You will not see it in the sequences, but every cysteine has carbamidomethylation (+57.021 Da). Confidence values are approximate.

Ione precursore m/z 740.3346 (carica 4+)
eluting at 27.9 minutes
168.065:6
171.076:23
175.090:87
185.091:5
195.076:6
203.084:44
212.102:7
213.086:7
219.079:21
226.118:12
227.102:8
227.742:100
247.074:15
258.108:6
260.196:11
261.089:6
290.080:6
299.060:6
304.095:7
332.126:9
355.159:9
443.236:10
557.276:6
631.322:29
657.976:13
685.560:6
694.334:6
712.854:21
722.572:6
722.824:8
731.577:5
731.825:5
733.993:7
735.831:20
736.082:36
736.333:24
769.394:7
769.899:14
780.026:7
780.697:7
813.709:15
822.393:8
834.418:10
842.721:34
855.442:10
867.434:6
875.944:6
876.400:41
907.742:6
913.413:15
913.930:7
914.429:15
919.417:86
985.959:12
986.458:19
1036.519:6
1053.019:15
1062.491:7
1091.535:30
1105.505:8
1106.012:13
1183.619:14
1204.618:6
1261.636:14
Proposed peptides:
1. AMETSTQSSGDHQEQHISVQEMQELK: fairly confident
Monoisotopic mass: 2957.3131 Da
Precursor error: -1.3 ppm
Share of listed intensity explained: 48%
Bonds covered: 10 of 25
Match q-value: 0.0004
Peak labels: 260.196: y2, 1091.535: y9, 1204.618: y10, 1105.505: y19^2+, 780.026: y20^3+, 813.709: y21^3+, 842.721: y22^3+, 876.400: y23^3+, 919.417: y24^3+, 722.572: y25^4+, 203.084: b2, 332.126: b3, 175.090: a2, 735.831: precursor-H2O^4+, 736.082: precursor-NH3^4+, 258.108: internal QE, 261.089: internal ME, 722.824: y25^4+ iso1, 736.333: precursor-NH3^4+ iso1, 1106.012: y19^2+ iso1
Probably co-isolated: DMGSCEIYPQTIQHNPNGR, 3+, precursor 739.67. Ions: 247.074: b2, 304.095: b3, 443.236: y4, 557.276: y5, 694.334: y6, 822.393: y7, 1036.519: y9, 1261.636: y11

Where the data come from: Protease for the digest: trypsin. Fragmentation = HCD.